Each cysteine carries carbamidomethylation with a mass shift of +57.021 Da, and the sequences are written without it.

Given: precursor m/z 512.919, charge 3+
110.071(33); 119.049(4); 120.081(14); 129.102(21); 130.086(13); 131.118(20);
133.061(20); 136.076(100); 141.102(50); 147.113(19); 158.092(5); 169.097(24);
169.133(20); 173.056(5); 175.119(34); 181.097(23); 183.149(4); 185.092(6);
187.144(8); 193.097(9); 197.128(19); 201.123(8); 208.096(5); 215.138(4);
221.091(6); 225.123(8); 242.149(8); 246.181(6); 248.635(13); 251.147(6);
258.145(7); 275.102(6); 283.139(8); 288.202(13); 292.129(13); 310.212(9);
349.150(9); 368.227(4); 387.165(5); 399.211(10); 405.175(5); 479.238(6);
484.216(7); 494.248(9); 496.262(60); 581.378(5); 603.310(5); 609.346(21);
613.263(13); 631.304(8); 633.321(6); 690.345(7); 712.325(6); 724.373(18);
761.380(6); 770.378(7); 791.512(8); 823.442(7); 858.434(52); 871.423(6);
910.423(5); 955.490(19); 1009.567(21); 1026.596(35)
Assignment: YQGYTTVDIPSHR [99%]
Modified residues: none
Calculated mass: 1535.7369 Da
Intensity explained: 37%
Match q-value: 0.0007
Measured neutral mass: 1535.735 Da
Order not fixed by the main ion series: Y1-Q2, Y4-T5, S11-H12
Peaks accounted for: {"175.119": "y1", "399.211": "y3", "496.262": "y4", "248.635": "y4++", "609.346": "y5", "724.373": "y6", "823.442": "y7", "292.129": "b2", "349.150": "b3", "613.263": "b5", "158.092": "y1-NH3", "479.238": "y4-NH3", "275.102": "b2-NH3", "110.071": "immonium H", "136.076": "immonium Y"}

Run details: Species in the dataset: Spodoptera frugiperda and Trichoplusia ni. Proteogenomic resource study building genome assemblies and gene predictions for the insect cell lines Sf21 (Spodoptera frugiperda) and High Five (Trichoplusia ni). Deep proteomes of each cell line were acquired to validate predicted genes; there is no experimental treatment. Sample conditions: strain: Sf21; material: cells; extract: tryptic peptides, high pH reversed-phase prefractionated; method: MaxQuant Andromeda peak list, HCD FTMS. Digestion was done with trypsin. Where isotope peaks gave a fragment's charge, it was converted to its singly charged m/z.